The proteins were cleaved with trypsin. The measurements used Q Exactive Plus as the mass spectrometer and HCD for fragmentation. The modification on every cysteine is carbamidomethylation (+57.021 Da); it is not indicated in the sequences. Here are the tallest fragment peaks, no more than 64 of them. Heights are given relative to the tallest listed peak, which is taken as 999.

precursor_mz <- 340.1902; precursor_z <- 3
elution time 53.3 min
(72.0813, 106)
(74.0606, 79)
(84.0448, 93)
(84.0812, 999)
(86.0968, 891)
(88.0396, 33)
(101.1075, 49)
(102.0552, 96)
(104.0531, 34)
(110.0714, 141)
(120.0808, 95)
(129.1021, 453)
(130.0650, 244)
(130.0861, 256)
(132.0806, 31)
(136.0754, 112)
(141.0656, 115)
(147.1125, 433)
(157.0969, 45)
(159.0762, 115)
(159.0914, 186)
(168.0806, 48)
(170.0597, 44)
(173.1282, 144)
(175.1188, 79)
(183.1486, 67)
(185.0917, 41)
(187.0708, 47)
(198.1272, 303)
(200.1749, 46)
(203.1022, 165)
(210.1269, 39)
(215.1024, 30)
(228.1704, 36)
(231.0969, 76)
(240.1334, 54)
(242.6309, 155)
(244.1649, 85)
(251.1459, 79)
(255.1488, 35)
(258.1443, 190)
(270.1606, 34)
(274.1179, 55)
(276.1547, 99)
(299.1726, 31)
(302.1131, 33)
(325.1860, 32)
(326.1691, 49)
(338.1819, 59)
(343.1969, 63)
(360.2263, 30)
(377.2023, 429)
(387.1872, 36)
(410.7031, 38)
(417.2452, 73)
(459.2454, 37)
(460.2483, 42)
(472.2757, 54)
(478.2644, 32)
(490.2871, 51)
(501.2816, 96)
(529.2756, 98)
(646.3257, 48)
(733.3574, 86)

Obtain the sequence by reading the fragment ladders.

Precursor m/z 340.1902 at 3+ works out to 1017.549 Da neutral mass.

Starting from water plus a proton (19.018), the y series reads from the C-terminus:
y1 147.1125: +128.0947 = K
y2 276.1547: +129.0422 = E
y3 377.2023: +101.0476 = T
y4 490.2871: +113.0848 = L/I
Final y -> MH+: 528.27 = an unresolved gap

b ions read from the N-terminal end; the starting point is a proton (1.007):
b2 228.1704: +227.1631 = a gap that may be K + V (this step gives no order)
b3 343.1969: +115.0265 = D
b4 529.2756: +186.0787 = W

Together the steps give <gap 227.1631>DWLTEK, with each open stretch written as its mass. L is written for L/I.

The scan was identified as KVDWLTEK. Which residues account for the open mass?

227.1631: KV, 227.163 by calculation
Peptide mass: 1017.549 Da (calculated).

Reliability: 0.99
Fragment annotation:
ion	m/z
V immonium	72.0813
y1^2	74.0606
E-18 immonium	84.0448
K-17 immonium	84.0812
L/I immonium	86.0968
D immonium	88.0396
a1	101.1075
E immonium	102.0552
y1-18	129.1021
y1-17	130.0861
y1	147.1125
W immonium	159.0914
a2	200.1749
b2	228.1704
y2-18	258.1443
y2	276.1547
b3-18	325.1860
b3-17	326.1691
b3	343.1969
y3	377.2023
y4-18	472.2757
y4	490.2871
a4	501.2816
b4	529.2756